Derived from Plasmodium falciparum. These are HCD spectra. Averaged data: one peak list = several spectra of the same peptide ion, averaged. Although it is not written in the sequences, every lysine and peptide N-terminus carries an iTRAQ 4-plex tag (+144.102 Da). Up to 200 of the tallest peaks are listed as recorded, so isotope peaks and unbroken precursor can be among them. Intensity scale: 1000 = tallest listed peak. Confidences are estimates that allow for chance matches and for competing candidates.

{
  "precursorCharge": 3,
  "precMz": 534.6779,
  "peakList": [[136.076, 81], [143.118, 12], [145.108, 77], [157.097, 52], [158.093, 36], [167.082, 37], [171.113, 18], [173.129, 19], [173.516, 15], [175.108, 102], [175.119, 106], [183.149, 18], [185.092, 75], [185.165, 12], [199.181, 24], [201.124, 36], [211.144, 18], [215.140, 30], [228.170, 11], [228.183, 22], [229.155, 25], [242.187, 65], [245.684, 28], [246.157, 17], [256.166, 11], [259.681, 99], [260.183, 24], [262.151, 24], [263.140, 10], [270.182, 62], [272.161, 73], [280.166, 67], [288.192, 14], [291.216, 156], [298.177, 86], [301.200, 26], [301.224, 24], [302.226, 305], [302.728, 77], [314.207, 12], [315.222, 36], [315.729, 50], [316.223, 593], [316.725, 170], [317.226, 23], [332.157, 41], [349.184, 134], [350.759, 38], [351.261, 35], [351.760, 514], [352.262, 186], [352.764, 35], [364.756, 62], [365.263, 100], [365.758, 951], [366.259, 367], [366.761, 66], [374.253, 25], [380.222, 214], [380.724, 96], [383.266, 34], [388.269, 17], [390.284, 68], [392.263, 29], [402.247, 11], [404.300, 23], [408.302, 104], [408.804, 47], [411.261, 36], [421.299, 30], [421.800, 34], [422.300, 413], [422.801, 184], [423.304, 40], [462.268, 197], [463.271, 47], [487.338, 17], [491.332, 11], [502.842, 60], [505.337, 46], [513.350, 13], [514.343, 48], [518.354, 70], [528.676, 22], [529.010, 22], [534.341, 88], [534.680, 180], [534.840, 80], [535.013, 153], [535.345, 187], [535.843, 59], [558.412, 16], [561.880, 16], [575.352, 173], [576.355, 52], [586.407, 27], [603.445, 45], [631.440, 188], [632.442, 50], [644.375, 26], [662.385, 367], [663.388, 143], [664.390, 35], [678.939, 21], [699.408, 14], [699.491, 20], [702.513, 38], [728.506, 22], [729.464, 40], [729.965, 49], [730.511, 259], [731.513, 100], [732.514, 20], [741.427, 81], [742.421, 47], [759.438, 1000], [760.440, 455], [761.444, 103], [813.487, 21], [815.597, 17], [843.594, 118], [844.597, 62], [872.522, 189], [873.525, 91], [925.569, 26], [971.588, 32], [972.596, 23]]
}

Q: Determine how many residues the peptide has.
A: It contains 12 residues.

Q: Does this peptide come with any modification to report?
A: None.

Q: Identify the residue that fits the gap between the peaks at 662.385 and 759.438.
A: With a residue mass of 97.053, proline (P) matches the gap of 97.053.

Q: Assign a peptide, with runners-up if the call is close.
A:
1) TKLVLPSLISSR, probability 0.99

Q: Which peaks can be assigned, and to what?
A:
* 145.108 = cleaved tag
* 157.097 = internal PS-CO
* 158.093 = y(1)-NH3
* 167.082 = internal PS-H2O
* 173.129 = internal SL-CO
* 175.119 = y(1)
* 183.149 = internal LP-CO
* 185.092 = internal PS
* 201.124 = internal SL
* 211.144 = internal LP
* 246.157 = b(1)
* 259.681 = b(2)++
* 260.183 = b(2)++ 13C
* 262.151 = y(2)
* 280.166 = internal LPS-H2O
* 298.177 = internal LPS
* 314.207 = internal SLI
* 316.223 = b(3)++
* 316.725 = b(3)++ 13C
* 317.226 = b(3)++ 13C2
* 332.157 = y(3)-NH3
* 349.184 = y(3)
* 365.758 = b(4)++
* 366.259 = b(4)++ 13C
* 366.761 = b(4)++ 13C2
* 380.222 = y(7)++
* 380.724 = y(7)++ 13C
* 411.261 = internal LPSL
* 422.300 = b(5)++
* 422.801 = b(5)++ 13C
* 423.304 = internal LVLP
* 462.268 = y(4)
* 463.271 = y(4) 13C
* 505.337 = b(7)-H2O++
* 514.343 = b(7)++
* 518.354 = b(2)
* 528.676 = precursor-H2O+++
* 529.010 = precursor-H2O+++ 13C
* 534.680 = precursor+++
* 535.013 = precursor+++ 13C
* 535.345 = precursor+++ 13C2
* 561.880 = b(8)-H2O++
* 575.352 = y(5)
* 576.355 = y(5) 13C
* 603.445 = a(3)
* 631.440 = b(3)
* 632.442 = b(3) 13C
* 644.375 = y(6)-H2O
* 662.385 = y(6)
* 663.388 = y(6) 13C
* 664.390 = y(6) 13C2
* 678.939 = y(11)++
* 702.513 = a(4)
* 730.511 = b(4)
* 731.513 = b(4) 13C
* 732.514 = b(4) 13C2
* 741.427 = y(7)-H2O
* 742.421 = y(7)-H2O 13C
* 759.438 = y(7)
* 760.440 = y(7) 13C
* 761.444 = y(7) 13C2
* 815.597 = a(5)
* 843.594 = b(5)
* 844.597 = b(5) 13C
* 872.522 = y(8)
* 873.525 = y(8) 13C
* 971.588 = y(9)
* 972.596 = y(9) 13C

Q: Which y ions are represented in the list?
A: y1, y2, y3, y4, y5, y6, y7, y8, y9 and y11.

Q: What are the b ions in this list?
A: b1, b2, b3, b4, b5 and b7.